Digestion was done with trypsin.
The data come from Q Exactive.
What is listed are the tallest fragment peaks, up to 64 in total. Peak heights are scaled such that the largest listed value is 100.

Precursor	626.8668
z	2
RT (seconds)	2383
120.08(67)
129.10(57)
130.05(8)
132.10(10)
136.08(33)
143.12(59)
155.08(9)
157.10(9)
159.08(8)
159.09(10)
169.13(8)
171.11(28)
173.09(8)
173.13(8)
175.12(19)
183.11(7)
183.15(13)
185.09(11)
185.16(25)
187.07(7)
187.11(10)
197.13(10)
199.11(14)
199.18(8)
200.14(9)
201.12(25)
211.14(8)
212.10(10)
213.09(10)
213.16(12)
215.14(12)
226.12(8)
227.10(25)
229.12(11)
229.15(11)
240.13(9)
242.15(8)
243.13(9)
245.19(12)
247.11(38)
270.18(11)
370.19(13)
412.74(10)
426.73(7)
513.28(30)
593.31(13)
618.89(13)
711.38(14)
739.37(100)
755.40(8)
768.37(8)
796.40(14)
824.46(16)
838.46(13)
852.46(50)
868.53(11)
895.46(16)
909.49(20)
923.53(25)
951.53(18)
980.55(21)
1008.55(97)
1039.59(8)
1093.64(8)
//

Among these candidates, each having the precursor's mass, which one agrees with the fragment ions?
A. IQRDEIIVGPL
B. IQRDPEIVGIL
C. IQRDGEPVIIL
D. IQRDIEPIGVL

The peptide is IQRDPEIVGIL (B).

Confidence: secure, 99%
Assigned peaks: 132.10 [y1] | 245.19 [y2] | 242.15 [b2] | 513.28 [b4] | 739.37 [b6] | 370.19 [b6(2+)] | 852.46 [b7] | 426.73 [b7(2+)] | 951.53 [b8] | 1008.55 [b9] | 593.31 [b5-NH3] | 711.38 [a6] | 824.46 [a7] | 923.53 [a8] | 980.55 [a9] | 270.18 [int(IVG)]